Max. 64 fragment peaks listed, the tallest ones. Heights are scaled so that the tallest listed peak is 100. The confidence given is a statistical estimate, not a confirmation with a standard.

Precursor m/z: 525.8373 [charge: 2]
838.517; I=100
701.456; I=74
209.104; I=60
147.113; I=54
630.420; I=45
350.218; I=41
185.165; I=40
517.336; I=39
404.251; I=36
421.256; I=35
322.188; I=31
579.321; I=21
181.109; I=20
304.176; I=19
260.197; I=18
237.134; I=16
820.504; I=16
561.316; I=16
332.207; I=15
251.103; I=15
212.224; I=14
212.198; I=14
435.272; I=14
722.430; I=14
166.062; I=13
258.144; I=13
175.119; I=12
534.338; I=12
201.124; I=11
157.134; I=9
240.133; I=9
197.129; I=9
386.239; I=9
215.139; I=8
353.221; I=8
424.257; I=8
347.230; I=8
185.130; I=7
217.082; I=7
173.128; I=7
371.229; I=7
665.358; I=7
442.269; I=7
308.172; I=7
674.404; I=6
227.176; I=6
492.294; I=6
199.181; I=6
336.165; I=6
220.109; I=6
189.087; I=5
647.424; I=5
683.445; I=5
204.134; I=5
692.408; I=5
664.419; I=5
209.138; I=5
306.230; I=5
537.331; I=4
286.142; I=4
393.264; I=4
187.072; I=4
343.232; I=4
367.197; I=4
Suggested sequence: LVHAIIGSLK
Posterior probability: 99%
Formula: C49H87N13O12
Error: +0.3 ppm
Protein: Mediator of RNA polymerase II transcription subunit 23 (MED23, Q9ULK4)
Location: 1026-1035
Protein's organism: Homo sapiens
Precursor neutral mass: 1049.660 Da
Assigned peaks:
ion	m/z
y1	147.113
int AI-28	157.134
int SL-28	173.128
int HA-28	181.109
int AI	185.130
a2	185.165
int II-28	199.181
int SL	201.124
int HA	209.104
int VH-28	209.138
int II	227.176
int VH	237.134
int IGS-18	240.133
int IGS	258.144
y2	260.197
int VHA	308.172
int HAI	322.188
b3-18	332.207
y3	347.230
b3	350.218
int IIGS	371.229
y4-18	386.239
a4	393.264
y4	404.251
b4	421.256
int HAII	435.272
y5	517.336
b5	534.338
y6	630.420
b6	647.424
y7-18	683.445
y7	701.456
y8-18	820.504
y8	838.517

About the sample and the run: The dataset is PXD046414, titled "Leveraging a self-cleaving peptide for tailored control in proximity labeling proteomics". Organism: Homo sapiens. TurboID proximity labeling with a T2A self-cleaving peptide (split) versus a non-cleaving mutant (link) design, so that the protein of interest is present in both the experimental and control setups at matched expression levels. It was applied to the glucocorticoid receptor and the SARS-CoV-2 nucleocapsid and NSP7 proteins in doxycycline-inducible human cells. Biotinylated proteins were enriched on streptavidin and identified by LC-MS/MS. Sample conditions: material: cells; extract: streptavidin pull-down of biotinylated proteins. The proteins had been digested by trypsin. Instrument used: Q Exactive HF. Charge deconvolution was applied to those fragments whose charge was readable.